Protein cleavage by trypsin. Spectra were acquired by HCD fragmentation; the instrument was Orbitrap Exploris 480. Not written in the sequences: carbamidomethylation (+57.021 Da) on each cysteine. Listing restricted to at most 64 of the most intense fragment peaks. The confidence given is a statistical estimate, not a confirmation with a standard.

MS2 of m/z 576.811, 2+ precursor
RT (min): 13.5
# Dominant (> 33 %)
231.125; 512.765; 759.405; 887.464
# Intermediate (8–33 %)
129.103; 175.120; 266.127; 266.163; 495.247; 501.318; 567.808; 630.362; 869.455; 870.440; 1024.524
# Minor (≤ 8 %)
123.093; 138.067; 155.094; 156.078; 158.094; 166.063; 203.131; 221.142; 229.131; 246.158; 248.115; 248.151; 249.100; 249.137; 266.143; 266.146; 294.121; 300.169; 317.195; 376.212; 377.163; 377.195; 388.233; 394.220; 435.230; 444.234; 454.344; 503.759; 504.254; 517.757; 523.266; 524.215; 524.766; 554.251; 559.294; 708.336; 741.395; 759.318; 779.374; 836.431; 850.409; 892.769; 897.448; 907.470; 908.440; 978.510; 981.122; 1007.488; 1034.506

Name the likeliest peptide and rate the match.
* KHQEELAAAR 99%

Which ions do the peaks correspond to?
y1-NH3 at 158.09, y1 at 175.12, y2-NH3 at 229.13, y2 at 246.16, b2-H2O at 248.15, b2-NH3 at 249.14, HQ internal at 266.13, b2 at 266.16, y3-NH3 at 300.17, y3 at 317.20, b3-H2O at 376.21, b3-NH3 at 377.20, y4 at 388.23, b3 at 394.22, y8-H2O^2+ at 435.23, y8^2+ at 444.23, y5 at 501.32, y9-H2O^2+ at 503.76, y9-NH3^2+ at 504.25, y9^2+ at 512.77, b4 at 523.27, HQEE internal at 524.22, precursor-H2O^2+ at 567.81, y6 at 630.36, y7-H2O at 741.40, y7 at 759.41, b7 at 836.43, y8-H2O at 869.46, y8-NH3 at 870.44, y8 at 887.46, b8 at 907.47, b9 at 978.51, y9-NH3 at 1007.49, y9 at 1024.52

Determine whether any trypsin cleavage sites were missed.
Yes, 1: after K1.